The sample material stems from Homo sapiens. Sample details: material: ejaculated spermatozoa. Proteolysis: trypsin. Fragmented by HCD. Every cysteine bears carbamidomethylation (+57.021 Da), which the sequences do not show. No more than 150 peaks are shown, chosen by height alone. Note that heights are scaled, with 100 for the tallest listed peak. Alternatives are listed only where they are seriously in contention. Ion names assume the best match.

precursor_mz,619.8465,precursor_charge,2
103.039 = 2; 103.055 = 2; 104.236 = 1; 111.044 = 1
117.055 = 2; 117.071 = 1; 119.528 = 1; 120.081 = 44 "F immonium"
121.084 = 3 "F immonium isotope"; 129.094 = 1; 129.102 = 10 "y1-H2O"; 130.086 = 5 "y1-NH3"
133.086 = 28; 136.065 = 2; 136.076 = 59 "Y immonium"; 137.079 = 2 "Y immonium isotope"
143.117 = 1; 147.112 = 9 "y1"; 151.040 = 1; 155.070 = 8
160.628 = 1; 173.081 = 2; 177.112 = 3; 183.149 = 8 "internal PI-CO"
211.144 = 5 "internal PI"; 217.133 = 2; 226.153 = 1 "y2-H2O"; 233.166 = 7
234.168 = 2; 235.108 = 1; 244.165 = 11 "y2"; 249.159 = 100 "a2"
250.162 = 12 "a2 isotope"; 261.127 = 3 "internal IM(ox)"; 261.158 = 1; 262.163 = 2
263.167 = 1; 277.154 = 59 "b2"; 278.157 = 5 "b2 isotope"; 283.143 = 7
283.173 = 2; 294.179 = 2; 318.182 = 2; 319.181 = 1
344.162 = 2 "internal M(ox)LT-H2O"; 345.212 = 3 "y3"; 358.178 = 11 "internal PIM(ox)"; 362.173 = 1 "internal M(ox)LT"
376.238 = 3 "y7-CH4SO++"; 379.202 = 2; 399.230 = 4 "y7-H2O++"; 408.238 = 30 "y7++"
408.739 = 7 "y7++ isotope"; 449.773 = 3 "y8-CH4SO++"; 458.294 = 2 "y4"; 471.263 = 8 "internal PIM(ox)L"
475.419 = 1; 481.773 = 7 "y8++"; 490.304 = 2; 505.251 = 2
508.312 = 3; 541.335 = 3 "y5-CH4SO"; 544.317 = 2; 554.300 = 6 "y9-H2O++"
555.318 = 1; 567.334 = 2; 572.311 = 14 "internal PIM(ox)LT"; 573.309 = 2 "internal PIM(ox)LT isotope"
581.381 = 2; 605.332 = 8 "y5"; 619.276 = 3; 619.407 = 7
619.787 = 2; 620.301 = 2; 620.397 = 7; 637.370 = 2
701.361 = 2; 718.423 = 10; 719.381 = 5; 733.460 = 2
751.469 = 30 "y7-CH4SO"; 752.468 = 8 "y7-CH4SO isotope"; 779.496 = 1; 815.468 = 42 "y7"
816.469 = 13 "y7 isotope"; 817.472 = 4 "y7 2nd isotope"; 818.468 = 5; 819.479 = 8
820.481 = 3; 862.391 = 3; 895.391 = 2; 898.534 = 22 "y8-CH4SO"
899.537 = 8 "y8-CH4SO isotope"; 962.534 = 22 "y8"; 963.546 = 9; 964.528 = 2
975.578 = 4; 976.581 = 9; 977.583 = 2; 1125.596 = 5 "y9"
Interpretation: IYFPIM(ox)LTPK, probability 99%
Calculated monoisotopic mass: 1237.6781 Da
Share of listed intensity explained: 75%
Cleavages seen: 8 of 9
Measured neutral mass: 1237.678 Da
Order not shown by the fragments: P4-I5